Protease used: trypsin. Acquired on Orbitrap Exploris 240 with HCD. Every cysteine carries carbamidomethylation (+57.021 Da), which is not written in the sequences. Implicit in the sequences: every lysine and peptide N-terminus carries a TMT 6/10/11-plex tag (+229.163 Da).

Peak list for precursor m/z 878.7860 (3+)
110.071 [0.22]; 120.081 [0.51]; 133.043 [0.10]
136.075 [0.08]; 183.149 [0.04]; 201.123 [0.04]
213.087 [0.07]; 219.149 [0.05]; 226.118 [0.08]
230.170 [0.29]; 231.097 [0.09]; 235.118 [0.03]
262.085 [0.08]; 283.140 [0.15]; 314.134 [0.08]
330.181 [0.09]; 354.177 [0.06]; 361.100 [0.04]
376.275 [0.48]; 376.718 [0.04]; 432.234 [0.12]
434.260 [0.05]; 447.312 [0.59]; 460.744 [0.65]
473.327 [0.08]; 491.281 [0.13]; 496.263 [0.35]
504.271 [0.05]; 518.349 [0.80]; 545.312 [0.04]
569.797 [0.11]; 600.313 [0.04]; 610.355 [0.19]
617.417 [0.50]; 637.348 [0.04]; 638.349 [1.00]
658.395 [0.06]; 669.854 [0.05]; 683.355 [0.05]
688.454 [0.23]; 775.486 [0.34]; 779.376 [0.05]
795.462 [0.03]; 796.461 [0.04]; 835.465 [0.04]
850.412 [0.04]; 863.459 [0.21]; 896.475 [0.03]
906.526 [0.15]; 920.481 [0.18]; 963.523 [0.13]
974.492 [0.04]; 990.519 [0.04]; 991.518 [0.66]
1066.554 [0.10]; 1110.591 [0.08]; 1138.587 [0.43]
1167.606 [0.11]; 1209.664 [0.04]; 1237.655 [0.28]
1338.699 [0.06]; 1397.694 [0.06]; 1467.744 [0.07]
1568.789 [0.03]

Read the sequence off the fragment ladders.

A precursor at m/z 878.7860 with charge 3+ means a neutral mass of 2633.336 Da.

The y series is read from the C-terminus and starts from water plus a proton (19.018):
y1 376.275: +357.257 = K(+229.16)
y2 447.312: +71.037 = A
y3 518.349: +71.037 = A
y4 617.417: +99.068 = V
y5 688.454: +71.037 = A
y6 775.486: +87.032 = S
y7 906.526: +131.040 = M
y8 1066.554: +160.028 = C(+57.02)
y9 1167.606: +101.052 = T
y11 1397.694: +230.088 = possibly E + T
The whole peptide (MH+) lies 1236.65 above the last y ion, matching residues not identified by this step

b series (read from the N-terminus; start 1.007, a proton):
b2 434.260: +433.253 = possibly F + G, after taking off the terminal +229.16
b3 491.281: +57.021 = G
b4 638.349: +147.068 = F
b6 863.459: +225.110 = possibly P + Q
b7 920.481: +57.022 = G
b8 991.518: +71.037 = A
b9 1138.587: +147.069 = F
b10 1237.655: +99.068 = V
b11 1338.699: +101.044 = T
b12 1467.744: +129.045 = E
b13 1568.789: +101.045 = T

From these steps alone: [gap 433.253]GF[gap 225.110]GAFVTETCMSAVAAK.

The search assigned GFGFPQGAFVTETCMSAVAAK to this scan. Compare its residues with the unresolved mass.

- (+229.16)-GF: calculated 433.253, observed 433.253
- PQ: calculated 225.111, observed 225.110
Whole peptide: calculated 2633.339 Da, measured 2633.336.

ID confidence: 99%
Peak labels:
- imm F, 120.081
- imm C(cam), 133.043
- int(VT), 201.123
- int(TE-H2O), 213.087
- int(PQ), 226.118
- intact tag, 230.170
- int(TE), 231.097
- int(TC), 262.085
- int(PQG), 283.140
- int(PQGA), 354.177
- y1, 376.275
- b2, 434.260
- y2, 447.312
- b3, 491.281
- y3, 518.349
- int(PQGAFV), 600.313
- a4, 610.355
- y4, 617.417
- b4, 638.349
- y5, 688.454
- y6, 775.486
- a6, 835.465
- b6, 863.459
- y7, 906.526
- b7, 920.481
- a8, 963.523
- b8-NH3, 974.492
- b8, 991.518
- y8, 1066.554
- a9, 1110.591
- b9, 1138.587
- y9, 1167.606
- a10, 1209.664
- b10, 1237.655
- b11, 1338.699
- y11, 1397.694
- b12, 1467.744
- b13, 1568.789